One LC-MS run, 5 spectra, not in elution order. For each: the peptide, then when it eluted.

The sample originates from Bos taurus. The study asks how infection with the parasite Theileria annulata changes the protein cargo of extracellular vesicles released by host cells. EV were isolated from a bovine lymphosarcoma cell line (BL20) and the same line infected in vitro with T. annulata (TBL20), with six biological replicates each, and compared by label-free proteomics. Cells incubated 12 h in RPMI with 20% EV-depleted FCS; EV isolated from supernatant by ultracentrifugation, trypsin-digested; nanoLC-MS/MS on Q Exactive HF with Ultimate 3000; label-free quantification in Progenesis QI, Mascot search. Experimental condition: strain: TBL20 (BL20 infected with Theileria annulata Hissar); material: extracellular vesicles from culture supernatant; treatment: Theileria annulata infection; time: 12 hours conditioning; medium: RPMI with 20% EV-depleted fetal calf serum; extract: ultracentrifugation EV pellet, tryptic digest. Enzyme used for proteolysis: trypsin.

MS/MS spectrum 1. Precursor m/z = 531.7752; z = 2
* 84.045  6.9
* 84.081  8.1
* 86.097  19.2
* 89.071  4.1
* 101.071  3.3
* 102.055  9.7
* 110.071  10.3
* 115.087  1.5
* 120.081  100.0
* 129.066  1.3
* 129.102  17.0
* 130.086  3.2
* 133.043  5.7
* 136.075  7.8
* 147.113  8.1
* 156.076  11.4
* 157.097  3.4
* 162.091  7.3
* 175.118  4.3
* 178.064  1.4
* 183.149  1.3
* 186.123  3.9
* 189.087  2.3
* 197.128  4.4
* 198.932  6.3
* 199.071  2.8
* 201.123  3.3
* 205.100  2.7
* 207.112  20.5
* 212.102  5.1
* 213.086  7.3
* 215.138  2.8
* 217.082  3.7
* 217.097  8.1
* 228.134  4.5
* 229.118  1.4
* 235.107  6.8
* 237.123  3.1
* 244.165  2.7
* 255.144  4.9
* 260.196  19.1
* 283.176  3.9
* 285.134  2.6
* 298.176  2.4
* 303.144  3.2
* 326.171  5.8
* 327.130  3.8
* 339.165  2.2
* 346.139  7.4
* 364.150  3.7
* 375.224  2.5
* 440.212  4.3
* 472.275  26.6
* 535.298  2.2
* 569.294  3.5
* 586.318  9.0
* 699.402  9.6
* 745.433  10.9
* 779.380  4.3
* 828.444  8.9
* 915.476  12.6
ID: FSEINPDIK (0.99)
Peak identities:
immonium E-18 84.045
immonium K-17 84.081
immonium L/I 86.097
immonium E 102.055
immonium F 120.081
y1-18 129.102
y1-17 130.086
y1 147.113
internal SE-28 189.087
internal SE-18 199.071
internal DI-28 201.123
a2 207.112
internal NP 212.102
internal PD 213.086
internal SE 217.082
b2-18 217.097
internal IN 228.134
internal DI 229.118
b2 235.107
y2 260.196
internal PDI 326.171
internal NPD 327.130
b3-18 346.139
b3 364.150
y3 375.224
internal INPD 440.212
y4 472.275
y5-17 569.294
y5 586.318
y6 699.402
y7 828.444
y8 915.476
Elution time: 40.1 minutes

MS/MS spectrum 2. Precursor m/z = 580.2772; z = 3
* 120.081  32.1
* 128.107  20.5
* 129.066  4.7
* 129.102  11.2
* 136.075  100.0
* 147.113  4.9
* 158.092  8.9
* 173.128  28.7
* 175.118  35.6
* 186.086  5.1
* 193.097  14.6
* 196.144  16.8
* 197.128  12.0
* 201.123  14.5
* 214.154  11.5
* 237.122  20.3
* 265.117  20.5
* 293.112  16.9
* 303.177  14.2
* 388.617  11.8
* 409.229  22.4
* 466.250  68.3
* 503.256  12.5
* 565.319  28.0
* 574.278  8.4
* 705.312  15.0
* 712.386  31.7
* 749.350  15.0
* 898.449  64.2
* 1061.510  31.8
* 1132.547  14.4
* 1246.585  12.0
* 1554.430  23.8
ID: VTYENAYGEFVGPHR (0.99)
Peak identities:
immonium F 120.081
immonium Y 136.075
y1-17 158.092
a2 173.128
y1 175.118
internal NA 186.086
b2 201.123
internal TY-28 237.122
internal TY 265.117
internal YE 293.112
y3 409.229
y4 466.250
y5 565.319
parent-18^3+ 574.278
y6 712.386
y8 898.449
y9 1061.510
y10 1132.547
y11 1246.585
Elution time: 45.3 minutes

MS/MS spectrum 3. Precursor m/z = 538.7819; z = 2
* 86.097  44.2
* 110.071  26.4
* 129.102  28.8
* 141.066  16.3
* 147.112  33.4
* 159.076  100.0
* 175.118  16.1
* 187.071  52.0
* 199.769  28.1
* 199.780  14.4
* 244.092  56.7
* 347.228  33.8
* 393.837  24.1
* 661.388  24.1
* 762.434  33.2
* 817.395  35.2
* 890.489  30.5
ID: DAGATNSITVK (0.99)
Peak identities:
immonium L/I 86.097
y1-18 129.102
y1 147.112
a2 159.076
b2 187.071
b3 244.092
y3 347.228
y6 661.388
y7 762.434
y9 890.489
Elution time: 28.9 minutes

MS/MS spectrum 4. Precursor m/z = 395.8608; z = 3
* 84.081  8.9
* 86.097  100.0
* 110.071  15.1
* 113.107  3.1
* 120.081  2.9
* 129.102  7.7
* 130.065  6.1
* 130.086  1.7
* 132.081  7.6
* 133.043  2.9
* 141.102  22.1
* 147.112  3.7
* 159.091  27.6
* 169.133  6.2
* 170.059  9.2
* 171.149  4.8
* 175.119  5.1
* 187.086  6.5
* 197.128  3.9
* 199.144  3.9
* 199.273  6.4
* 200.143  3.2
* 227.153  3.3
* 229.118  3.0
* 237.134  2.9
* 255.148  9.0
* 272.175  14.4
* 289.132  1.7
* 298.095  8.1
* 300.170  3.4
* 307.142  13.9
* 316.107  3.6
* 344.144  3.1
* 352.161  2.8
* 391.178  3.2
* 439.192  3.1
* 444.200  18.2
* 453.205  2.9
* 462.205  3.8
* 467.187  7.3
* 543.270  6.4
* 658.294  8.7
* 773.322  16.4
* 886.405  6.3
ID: IWLDDVHC(+57.02)K (0.98)
Peak identities:
immonium K-17 84.081
immonium L/I 86.097
immonium H 110.071
y1-18 129.102
y1-17 130.086
immonium C(cam) 133.043
y1 147.112
immonium W 159.091
internal LD 229.118
internal VH 237.134
a2 272.175
y2-18 289.132
internal HC(+57.02) 298.095
b2 300.170
y2 307.142
internal LDD 344.144
internal DVH 352.161
y3 444.200
internal DDVH 467.187
y4 543.270
y5 658.294
y6 773.322
y7 886.405
Elution time: 40.9 minutes

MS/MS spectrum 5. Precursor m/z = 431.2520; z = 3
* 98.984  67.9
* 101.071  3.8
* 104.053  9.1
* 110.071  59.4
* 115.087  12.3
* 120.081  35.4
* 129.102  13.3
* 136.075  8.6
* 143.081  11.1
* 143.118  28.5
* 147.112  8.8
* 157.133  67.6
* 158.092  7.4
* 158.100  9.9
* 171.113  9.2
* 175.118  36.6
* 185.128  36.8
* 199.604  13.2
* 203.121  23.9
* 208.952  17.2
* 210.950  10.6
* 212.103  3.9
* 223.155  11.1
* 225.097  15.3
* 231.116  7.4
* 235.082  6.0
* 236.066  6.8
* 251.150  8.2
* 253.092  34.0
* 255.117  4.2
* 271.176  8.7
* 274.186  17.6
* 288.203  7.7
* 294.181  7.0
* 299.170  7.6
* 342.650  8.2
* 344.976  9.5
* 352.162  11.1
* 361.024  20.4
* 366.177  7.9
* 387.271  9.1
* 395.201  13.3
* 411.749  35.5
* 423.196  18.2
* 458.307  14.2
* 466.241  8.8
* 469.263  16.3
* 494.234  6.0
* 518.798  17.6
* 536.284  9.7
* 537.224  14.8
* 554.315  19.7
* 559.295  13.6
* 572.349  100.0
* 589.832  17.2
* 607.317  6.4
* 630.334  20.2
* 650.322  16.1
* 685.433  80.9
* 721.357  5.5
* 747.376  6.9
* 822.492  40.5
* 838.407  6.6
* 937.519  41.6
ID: LAAVDHINAVIR (0.99)
Peak identities:
immonium H 110.071
internal AA-28 115.087
internal AA 143.081
internal AV-28 143.118
a2 157.133
y1-17 158.092
internal AV 171.113
y1 175.118
b2 185.128
internal HI-28 223.155
internal DH-28 225.097
internal HI 251.150
internal DH 253.092
y2-17 271.176
y2 288.203
internal INA 299.170
internal VDH 352.162
internal DHI 366.177
y3 387.271
y7^2+ 411.749
internal AVDH 423.196
y4 458.307
y8^2+ 469.263
y9^2+ 518.798
y10^2+ 554.315
y5 572.349
y11^2+ 589.832
b6 607.317
y6 685.433
y7 822.492
y8 937.519
Elution time: 42.9 minutes